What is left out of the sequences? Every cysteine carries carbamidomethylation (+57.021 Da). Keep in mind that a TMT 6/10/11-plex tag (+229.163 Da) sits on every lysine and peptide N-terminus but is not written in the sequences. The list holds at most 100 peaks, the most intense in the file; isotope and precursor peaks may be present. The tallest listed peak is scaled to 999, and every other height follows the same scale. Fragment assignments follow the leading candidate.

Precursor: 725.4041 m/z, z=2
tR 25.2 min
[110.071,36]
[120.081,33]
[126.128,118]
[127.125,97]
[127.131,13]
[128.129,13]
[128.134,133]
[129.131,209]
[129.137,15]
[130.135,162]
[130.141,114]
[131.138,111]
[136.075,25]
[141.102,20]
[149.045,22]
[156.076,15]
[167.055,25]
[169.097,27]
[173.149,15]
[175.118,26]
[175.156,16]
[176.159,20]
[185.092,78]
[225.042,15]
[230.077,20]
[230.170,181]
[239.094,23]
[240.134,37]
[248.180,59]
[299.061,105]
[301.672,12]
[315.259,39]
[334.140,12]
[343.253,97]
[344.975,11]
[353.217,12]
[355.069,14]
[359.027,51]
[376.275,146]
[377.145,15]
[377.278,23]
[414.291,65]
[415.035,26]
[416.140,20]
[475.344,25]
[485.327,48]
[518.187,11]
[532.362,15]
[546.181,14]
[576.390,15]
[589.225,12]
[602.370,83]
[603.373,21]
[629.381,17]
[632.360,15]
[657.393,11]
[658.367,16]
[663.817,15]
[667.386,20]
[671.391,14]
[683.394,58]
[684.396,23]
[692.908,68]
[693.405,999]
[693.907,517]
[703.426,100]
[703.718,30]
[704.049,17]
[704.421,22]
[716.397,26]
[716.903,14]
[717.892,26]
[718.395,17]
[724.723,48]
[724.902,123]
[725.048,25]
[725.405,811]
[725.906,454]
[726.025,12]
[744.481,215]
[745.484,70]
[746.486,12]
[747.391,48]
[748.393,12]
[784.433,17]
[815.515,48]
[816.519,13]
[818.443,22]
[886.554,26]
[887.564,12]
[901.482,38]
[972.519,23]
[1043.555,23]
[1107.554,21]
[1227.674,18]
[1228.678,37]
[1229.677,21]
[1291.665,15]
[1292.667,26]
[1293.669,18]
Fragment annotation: y_1 +K (376.275), y_3 +PE (602.370), y_5 +DT (818.443), y_8 +AAM[Oxidation] (1107.554), b_1 +L (343.253), b_2 +A (414.291), b_3 +A (485.327), b_4 +M[Oxidation] (632.360), b_5 +D (747.391), y_6-CH4SO (901.482), y_7-CH4SO (972.519), y_8-CH4SO (1043.555), b_5-CH4SO (683.394), b_6-CH4SO (784.433), a_1 (315.259), parent-CH4SO(2+) (693.405), parent-H2O(2+) (716.397), parent(2+) (725.405), tag ion (230.170), reporter (126.128), reporter (127.125), reporter (127.131), reporter (128.129), reporter (128.134), reporter (129.131), reporter (129.137), reporter (130.135), reporter (130.141), reporter (131.138), y_1+i (377.278), y_3+i (603.373), b_5-CH4SO+i (684.396), parent-CH4SO(2+)+i (693.907), parent-H2O(2+)+i (716.903), parent(2+)+i (725.906), b_5+i (748.393)
Best match: LAAM[Oxidation]DTPEK - confident, 99%
Molecular formula: C57[13C]8H110N12[15N]2O20S | Calculated mass: 1448.7951 Da | Precursor mass error: -1.0 ppm | Explained intensity: 71% | Bonds covered: 7 of 8 | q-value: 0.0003 | Peptide ends: one end was not made by the enzyme | Order taken from the database: P7-E8

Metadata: Taxon: Oceanidesulfovibrio marinus. Sample conditions: run type: fraction series; strain: CS1; material: cells. Digestion was done with trypsin. The instrument was Q Exactive Plus, and the fragmentation method was HCD.